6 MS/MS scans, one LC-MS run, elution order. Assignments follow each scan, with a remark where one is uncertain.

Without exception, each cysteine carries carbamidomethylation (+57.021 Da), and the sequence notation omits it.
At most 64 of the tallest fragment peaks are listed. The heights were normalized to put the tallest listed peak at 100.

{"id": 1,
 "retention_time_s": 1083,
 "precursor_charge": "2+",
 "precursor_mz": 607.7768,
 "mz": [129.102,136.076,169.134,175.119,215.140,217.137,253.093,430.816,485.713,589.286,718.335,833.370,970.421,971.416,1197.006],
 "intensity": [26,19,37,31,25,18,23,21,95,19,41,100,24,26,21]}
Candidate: LMHDEIEGDR (very likely)
Ions assigned: 175.119 y1+, 718.335 y6+, 833.370 y7+, 970.421 y8+, 485.713 y8++, 217.137 a2+, 253.093 HD internal, 971.416 y8+ M+1

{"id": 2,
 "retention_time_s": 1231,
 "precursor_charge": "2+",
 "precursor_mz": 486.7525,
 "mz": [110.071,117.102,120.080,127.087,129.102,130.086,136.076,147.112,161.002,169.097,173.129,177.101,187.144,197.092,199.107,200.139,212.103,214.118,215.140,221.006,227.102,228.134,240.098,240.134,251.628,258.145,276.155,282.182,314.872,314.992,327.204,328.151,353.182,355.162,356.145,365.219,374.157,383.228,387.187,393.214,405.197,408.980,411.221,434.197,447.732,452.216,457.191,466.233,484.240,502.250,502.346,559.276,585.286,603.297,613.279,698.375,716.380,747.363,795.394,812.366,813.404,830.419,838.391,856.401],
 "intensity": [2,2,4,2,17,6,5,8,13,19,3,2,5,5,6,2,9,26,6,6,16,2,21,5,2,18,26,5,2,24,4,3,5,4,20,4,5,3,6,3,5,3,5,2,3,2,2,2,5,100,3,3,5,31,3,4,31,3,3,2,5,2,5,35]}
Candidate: KQDVPEEK (likely)
Ions assigned: 147.112 y1+, 276.155 y2+, 405.197 y3+, 502.250 y4+, 251.628 y4++, 129.102 y1-H2O+, 130.086 y1-NH3+, 258.145 y2-H2O+, 387.187 y3-H2O+, 484.240 y4-H2O+, 240.134 b2-NH3+, 355.162 b3-NH3+, 356.145 PEE internal

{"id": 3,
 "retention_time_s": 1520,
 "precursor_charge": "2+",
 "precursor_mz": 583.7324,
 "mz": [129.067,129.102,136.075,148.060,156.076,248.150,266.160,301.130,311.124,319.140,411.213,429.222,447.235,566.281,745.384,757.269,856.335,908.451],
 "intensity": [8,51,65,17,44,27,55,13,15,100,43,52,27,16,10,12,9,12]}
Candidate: SCAHDWVYE (likely)
Ions assigned: 148.060 y1+, 311.124 y2+, 757.269 b6+, 856.335 b7+, 136.075 immonium Y

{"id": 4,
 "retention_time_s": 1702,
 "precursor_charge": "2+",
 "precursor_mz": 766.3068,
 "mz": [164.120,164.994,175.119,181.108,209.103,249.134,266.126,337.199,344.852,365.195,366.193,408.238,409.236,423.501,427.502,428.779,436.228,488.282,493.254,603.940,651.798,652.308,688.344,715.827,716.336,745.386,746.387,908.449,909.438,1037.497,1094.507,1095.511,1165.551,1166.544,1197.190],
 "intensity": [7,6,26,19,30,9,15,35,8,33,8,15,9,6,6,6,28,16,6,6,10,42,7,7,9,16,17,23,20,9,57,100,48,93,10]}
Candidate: none found

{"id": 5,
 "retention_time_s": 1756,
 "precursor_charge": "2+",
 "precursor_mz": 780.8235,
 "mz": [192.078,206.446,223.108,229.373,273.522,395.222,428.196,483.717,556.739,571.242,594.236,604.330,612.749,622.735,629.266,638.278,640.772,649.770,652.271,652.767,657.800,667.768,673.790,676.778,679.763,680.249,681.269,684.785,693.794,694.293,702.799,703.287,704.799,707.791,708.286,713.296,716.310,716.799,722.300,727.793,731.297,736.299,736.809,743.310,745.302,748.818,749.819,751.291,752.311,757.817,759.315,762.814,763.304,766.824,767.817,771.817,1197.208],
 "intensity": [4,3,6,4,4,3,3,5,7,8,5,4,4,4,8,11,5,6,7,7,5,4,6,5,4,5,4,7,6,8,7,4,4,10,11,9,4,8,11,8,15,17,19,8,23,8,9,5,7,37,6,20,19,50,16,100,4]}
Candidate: unassigned

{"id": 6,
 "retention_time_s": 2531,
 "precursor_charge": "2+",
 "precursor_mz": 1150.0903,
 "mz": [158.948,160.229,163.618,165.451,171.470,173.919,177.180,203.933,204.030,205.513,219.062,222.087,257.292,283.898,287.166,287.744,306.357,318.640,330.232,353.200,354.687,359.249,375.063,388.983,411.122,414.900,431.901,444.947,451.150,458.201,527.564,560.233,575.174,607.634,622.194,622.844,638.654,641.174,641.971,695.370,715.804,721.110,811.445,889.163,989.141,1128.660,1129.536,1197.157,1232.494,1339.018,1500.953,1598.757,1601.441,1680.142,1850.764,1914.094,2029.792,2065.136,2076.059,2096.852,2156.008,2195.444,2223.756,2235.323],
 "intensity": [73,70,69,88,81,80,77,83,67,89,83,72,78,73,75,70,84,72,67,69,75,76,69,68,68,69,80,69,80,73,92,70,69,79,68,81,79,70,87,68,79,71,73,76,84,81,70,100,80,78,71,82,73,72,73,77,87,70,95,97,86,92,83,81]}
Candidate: unidentified

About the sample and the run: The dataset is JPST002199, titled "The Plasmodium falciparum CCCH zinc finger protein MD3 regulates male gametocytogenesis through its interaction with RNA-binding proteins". The study asks how the CCCH zinc finger protein MD3 controls male gametocyte development in Plasmodium falciparum. Proximity labelling (BioID) of MD3 in gametocytes, followed by mass spectrometry of the biotinylated proteins, was used to map its interaction network. Sample details: organism: Plasmodium falciparum. Protease: trypsin. Which fragmentation method? HCD.